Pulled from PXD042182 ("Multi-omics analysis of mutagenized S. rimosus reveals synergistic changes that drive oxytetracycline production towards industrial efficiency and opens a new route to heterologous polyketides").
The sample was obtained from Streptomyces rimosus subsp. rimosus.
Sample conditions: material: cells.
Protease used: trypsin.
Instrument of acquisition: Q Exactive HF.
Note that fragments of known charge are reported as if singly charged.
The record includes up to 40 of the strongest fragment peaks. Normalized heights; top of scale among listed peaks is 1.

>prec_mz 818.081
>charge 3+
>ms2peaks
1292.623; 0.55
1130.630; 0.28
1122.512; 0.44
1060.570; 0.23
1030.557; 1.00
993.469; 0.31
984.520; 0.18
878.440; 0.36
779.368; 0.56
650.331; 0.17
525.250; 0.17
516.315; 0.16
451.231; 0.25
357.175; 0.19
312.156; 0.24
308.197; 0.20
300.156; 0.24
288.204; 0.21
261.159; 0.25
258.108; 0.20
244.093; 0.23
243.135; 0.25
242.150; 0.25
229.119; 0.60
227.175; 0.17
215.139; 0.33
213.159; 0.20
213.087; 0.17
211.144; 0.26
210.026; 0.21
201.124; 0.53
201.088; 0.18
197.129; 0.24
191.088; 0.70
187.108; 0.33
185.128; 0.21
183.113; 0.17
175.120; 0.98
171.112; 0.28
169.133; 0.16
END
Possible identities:
1. IDLAGFVTETIGIEDVEQAFER - 90%
Mods: none
Calculated mass: 2451.2169 Da
Matched intensity: 41%
Backbone bonds with an ion: 9 of 21
Protein: S-(Hydroxymethyl)mycothiol dehydrogenase (SRIMR7_27450, A0ABY3Z6Y7)
Protein positions: 327-348
Measured neutral mass: 2451.221 Da
Residues the ladder does not order: I1-D2, L3-I11, G12-I13, Q18-A19, F20-E21
Fragment assignments:
m/z 175.120: y1
m/z 201.124: a2
m/z 229.119: b2
m/z 242.150: int. LAG
m/z 300.156: int. DLA
m/z 451.231: y3
m/z 650.331: y5
m/z 779.368: y6
m/z 878.440: y7
m/z 993.469: y8
m/z 1122.512: y9
m/z 1292.623: y11